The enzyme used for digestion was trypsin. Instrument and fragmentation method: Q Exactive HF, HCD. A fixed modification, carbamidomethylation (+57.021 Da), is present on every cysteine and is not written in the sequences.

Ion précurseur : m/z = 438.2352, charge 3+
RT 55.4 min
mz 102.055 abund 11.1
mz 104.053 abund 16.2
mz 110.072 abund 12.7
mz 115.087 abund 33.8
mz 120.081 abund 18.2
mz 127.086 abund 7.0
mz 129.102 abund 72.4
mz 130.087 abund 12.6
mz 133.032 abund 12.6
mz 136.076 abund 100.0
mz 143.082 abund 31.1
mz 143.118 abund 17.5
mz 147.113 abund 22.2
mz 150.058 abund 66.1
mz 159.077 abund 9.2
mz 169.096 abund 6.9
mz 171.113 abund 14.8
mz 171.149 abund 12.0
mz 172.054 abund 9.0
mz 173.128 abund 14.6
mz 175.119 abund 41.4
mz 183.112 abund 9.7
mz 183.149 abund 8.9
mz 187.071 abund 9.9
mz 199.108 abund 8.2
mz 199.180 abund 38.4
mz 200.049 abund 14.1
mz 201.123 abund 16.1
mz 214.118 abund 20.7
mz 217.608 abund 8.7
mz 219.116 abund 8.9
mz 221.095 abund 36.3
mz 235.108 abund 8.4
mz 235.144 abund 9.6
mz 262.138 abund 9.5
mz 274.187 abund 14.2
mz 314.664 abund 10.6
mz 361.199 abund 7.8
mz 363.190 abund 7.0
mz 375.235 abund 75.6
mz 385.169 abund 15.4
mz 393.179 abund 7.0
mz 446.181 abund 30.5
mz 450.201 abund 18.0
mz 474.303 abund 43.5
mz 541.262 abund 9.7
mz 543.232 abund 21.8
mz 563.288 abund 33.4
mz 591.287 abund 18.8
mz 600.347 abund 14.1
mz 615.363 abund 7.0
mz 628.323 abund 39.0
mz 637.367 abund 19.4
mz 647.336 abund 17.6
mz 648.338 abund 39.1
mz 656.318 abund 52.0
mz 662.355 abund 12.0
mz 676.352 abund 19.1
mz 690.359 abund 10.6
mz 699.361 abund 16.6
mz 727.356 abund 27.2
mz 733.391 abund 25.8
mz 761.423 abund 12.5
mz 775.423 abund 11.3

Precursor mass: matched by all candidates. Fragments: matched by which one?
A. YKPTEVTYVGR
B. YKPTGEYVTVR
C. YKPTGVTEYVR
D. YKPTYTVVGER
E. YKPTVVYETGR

YKPTGEYVTVR, candidate B.

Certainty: confident
Ion assignments: 175.12 (y1) | 274.19 (y2) | 375.24 (y3) | 474.30 (y4) | 637.37 (y5) | 385.17 (internal-PTGE) | 102.06 (immonium E) | 136.08 (immonium Y)
Further peaks fit a co-eluting peptide: AAAVLGMDK (2+, m/z 438.24): 143.08 (b2) | 147.11 (y1) | 214.12 (b3) | 262.14 (y2) | 393.18 (y3) | 450.20 (y4) | 563.29 (y5) | 662.36 (y6) | 733.39 (y7)